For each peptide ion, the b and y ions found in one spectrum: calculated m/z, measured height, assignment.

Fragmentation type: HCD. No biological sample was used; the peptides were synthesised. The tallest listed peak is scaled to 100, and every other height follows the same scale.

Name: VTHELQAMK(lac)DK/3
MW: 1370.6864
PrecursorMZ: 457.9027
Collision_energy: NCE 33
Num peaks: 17
147.11 28 y1
201.12 8 b2
262.14 46 y2
297.15 3 y4²⁺
338.18 21 b3
354.69 3 b6²⁺
453.24 7 y7²⁺
462.26 100 y3
467.22 53 b4
580.31 31 b5
593.30 54 y4
664.33 68 y5
708.37 12 b6
779.40 5 b7
792.39 4 y6
905.48 4 y7
1034.52 7 y8

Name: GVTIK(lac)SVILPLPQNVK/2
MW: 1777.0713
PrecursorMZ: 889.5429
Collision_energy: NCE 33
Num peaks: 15
147.11 10 y1
157.10 9 b2
258.14 27 b3
360.22 7 y3
371.23 10 b4
488.28 3 y4
571.34 4 b5
585.34 100 y5
698.42 4 y6
795.47 58 y7
908.56 21 y8
1021.64 16 y9
1120.71 7 y10
1207.74 21 y11
1407.86 6 y12

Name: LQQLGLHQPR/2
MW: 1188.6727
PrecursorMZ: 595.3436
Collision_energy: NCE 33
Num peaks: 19
175.12 10 y1
242.15 61 b2
272.17 40 y2
354.20 4 y6²⁺
370.21 29 b3
400.23 24 y3
410.74 5 y7²⁺
474.77 6 y8²⁺
483.29 4 b4
537.29 40 y4
538.80 5 y9²⁺
540.31 2 b5
650.37 17 y5
707.39 98 y6
790.46 4 b7
820.48 69 y7
918.52 6 b8
948.54 100 y8
1076.60 4 y9

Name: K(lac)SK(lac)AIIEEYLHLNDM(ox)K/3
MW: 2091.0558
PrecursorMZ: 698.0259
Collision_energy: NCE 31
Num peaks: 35
147.11 74 y1
262.11 9 y4²⁺
280.16 4 b4²⁺
288.16 100 b2
294.15 72 y2
387.18 16 y6²⁺
393.24 7 b6²⁺
409.18 26 y3
457.76 4 b7²⁺
488.27 56 b3
523.22 58 y4
525.26 13 y8²⁺
559.31 67 b4
636.30 57 y5
654.30 22 y10²⁺
672.39 35 b5
710.84 28 y11²⁺
728.89 13 b11²⁺
767.38 34 y12²⁺
773.36 56 y6
785.43 4 b12²⁺
785.48 10 b6
802.90 18 y13²⁺
886.45 34 y7
899.96 5 b14²⁺
902.96 12 y14²⁺
946.48 15 y15²⁺
973.48 2 b15²⁺
1043.56 10 b8
1049.51 14 y8
1178.55 17 y9
1206.63 6 b9
1307.59 13 y10
1420.68 16 y11
1533.76 8 y12

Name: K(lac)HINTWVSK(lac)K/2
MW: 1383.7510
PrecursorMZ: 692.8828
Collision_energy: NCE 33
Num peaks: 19
147.11 14 y1
338.18 100 b2
347.23 24 y2
426.72 3 b6²⁺
434.26 46 y3
451.27 30 b3
533.33 18 y4
565.31 8 b4
592.82 34 y9²⁺
666.36 9 b5
719.41 11 y5
820.46 9 y6
852.44 14 b6
934.50 37 y7
951.50 14 b7
1038.54 8 b8
1047.58 49 y8
1184.64 6 y9
1238.65 4 b9

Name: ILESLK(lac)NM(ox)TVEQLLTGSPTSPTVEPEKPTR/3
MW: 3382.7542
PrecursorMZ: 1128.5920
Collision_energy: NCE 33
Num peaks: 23
175.12 21 y1
227.18 47 b2
356.22 11 b3
373.22 31 y3
443.25 17 b4
501.31 38 y4
577.31 14 y10²⁺
620.83 23 y11²⁺
719.88 10 y13²⁺
727.41 95 y6
856.45 31 y7
955.52 9 y18²⁺
955.52 9 y8
1084.07 11 y20²⁺
1153.62 100 y10
1240.65 16 y11
1314.66 12 y24²⁺
1341.70 16 y12
1414.72 13 y25²⁺
1438.75 78 y13
1582.81 43 y15
1683.85 32 y16
1796.94 18 y17

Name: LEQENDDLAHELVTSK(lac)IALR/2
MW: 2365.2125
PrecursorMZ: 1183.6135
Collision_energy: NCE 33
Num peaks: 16
175.12 13 y1
243.13 16 b2
359.24 6 y3
371.19 100 b3
472.32 3 y4
500.24 5 b4
672.44 3 y5
860.52 10 y7
959.59 3 y8
1072.67 7 y9
1165.51 3 b10
1201.72 10 y10
1294.55 4 b11
1338.77 11 y11
1407.64 3 b12
1409.81 6 y12

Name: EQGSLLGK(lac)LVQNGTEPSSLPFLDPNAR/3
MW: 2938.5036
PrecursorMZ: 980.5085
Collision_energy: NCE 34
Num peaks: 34
175.12 5 y1
229.13 1 y4²⁺
246.16 1 y2
258.11 4 b2
315.13 1 b3
360.20 1 y3
402.16 2 b4
443.24 1 b8²⁺
457.25 100 y4
465.25 5 y8²⁺
515.25 2 b5
565.30 1 y10²⁺
572.28 8 y5
613.34 1 b11²⁺
628.33 3 b6
657.35 1 y12²⁺
685.35 8 b7
685.36 8 y6
772.39 1 y14²⁺
832.43 7 y7
885.47 5 b8
929.48 69 y8
998.55 4 b9
1042.57 4 y9
1097.62 3 b10
1129.60 5 y10
1216.63 3 y11
1225.68 1 b11
1313.68 27 y12
1442.73 3 y13
1543.78 1 y14
1600.80 1 y15
1626.83 1 b15
1714.84 1 y16